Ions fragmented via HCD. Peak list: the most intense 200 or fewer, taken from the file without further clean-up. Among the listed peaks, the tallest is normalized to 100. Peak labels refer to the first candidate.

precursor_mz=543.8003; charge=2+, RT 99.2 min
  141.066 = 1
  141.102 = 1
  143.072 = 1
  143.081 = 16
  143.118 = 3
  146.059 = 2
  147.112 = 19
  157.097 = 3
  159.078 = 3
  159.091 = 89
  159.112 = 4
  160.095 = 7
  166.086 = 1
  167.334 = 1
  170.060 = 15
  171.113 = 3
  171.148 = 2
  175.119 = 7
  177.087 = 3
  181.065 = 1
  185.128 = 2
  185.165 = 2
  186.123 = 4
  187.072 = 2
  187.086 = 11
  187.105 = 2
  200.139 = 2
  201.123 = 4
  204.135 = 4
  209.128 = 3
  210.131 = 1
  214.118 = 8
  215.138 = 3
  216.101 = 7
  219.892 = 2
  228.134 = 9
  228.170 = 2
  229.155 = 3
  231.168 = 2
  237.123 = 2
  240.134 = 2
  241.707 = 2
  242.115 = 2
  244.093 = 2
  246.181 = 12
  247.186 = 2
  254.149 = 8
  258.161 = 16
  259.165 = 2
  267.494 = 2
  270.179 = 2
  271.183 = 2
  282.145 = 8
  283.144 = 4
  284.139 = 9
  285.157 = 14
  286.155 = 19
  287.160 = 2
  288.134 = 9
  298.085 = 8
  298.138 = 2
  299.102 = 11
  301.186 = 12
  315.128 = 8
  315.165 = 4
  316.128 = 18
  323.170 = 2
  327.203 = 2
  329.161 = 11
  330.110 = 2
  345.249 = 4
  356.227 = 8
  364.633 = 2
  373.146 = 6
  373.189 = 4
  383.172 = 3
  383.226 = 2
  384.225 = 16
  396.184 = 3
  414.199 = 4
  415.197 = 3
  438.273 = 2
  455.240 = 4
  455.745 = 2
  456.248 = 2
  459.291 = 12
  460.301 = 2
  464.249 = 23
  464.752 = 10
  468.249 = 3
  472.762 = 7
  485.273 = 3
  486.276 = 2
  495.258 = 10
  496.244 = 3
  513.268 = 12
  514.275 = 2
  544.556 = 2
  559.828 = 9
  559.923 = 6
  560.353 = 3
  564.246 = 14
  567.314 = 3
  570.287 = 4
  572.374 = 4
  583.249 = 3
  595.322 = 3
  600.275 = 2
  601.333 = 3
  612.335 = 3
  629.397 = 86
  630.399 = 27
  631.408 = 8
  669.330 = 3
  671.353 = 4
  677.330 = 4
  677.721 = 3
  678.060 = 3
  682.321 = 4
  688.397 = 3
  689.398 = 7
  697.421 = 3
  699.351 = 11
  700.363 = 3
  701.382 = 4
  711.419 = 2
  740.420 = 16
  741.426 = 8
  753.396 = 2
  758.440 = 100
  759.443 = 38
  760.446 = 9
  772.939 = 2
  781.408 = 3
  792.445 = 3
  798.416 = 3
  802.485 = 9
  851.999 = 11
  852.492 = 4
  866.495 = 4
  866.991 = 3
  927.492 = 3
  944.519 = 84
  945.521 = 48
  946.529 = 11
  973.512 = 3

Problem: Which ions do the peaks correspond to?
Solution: 143.081 b1 | 143.118 GL-CO internal | 147.112 y1 | 159.078 EG-CO internal | 159.091 Imm-W | 160.095 Imm-W+i | 171.113 GL internal | 186.123 NV-CO internal | 187.072 EG internal | 200.139 LN-CO internal | 214.118 NV internal | 228.134 LN internal | 228.170 y2-H2O | 229.155 y2-NH3 | 246.181 y2 | 247.186 y2+i | 285.157 GLN internal | 288.134 WE-CO internal | 316.128 WE internal | 327.203 LNV internal | 329.161 b2 | 345.249 y3 | 384.225 GLNV internal | 414.199 EGLN internal | 459.291 y4 | 464.249 y8-NH3^2 | 464.752 y8-NH3^2+i | 472.762 y8^2 | 572.374 y5 | 629.397 y6 | 630.399 y6+i | 631.408 y6+2i | 758.440 y7 | 759.443 y7+i | 760.446 y7+2i | 927.492 y8-NH3 | 944.519 y8 | 945.521 y8+i | 946.529 y8+2i

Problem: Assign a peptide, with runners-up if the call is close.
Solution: [Carbamyl]-VWEGLNVVK
Match confidence: 99%